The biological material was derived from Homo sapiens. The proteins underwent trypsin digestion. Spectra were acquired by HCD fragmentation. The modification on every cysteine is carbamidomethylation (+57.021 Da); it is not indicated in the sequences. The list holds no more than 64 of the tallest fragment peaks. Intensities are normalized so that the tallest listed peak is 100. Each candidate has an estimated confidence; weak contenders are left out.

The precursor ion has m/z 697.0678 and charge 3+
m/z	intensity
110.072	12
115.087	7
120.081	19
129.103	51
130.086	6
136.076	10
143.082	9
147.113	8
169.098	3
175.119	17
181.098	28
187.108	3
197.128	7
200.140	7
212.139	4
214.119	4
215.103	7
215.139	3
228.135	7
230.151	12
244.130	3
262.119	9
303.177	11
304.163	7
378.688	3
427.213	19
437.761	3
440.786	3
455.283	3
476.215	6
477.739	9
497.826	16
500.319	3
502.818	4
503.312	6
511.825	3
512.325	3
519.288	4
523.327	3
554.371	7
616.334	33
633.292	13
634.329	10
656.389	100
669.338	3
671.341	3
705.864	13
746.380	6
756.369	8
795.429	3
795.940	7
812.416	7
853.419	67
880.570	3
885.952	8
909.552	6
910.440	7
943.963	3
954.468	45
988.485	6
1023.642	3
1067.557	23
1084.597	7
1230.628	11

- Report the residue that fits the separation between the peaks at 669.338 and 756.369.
  The residue matching the gap of 87.031 is serine (S), residue mass 87.032.

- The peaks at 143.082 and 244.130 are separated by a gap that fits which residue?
  The gap amounts to 101.048; the matching residue is threonine (T) at residue mass 101.048.

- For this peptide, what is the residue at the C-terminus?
  Arginine, symbol R.

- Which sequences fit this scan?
    AATKKPVVNIITPSHVEER (confident, 99%)

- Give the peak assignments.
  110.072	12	imm(H)
115.087	7	a2
120.081	19	?
129.103	51	?
130.086	6	?
136.076	10	?
143.082	9	b2
147.113	8	?
169.098	3	?
175.119	17	y1
181.098	28	?
187.108	3	?
197.128	7	?
200.140	7	?
212.139	4	?
214.119	4	?
215.103	7	?
215.139	3	?
228.135	7	?
230.151	12	?
244.130	3	b3
262.119	9	?
303.177	11	?
304.163	7	y2
378.688	3	y6++
427.213	19	y7++
437.761	3	?
440.786	3	?
455.283	3	b9++
476.215	6	?
477.739	9	y8++
497.826	16	?
500.319	3	b5
502.818	4	b10-H2O++
503.312	6	b10-NH3++
511.825	3	b10++
512.325	3	b10++ M+1
519.288	4	?
523.327	3	internal PVVNI
554.371	7	?
616.334	33	?
633.292	13	?
634.329	10	?
656.389	100	?
669.338	3	y5
671.341	3	?
705.864	13	?
746.380	6	?
756.369	8	y6
795.429	3	y14++
795.940	7	?
812.416	7	?
853.419	67	y7
880.570	3	?
885.952	8	?
909.552	6	b9
910.440	7	?
943.963	3	?
954.468	45	y8
988.485	6	?
1023.642	3	?
1067.557	23	y9
1084.597	7	?
1230.628	11	?

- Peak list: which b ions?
  b2, b3, b5, b9 and b10.

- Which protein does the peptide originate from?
  Kynureninase (KYNU, Q16719), residues 381 to 399.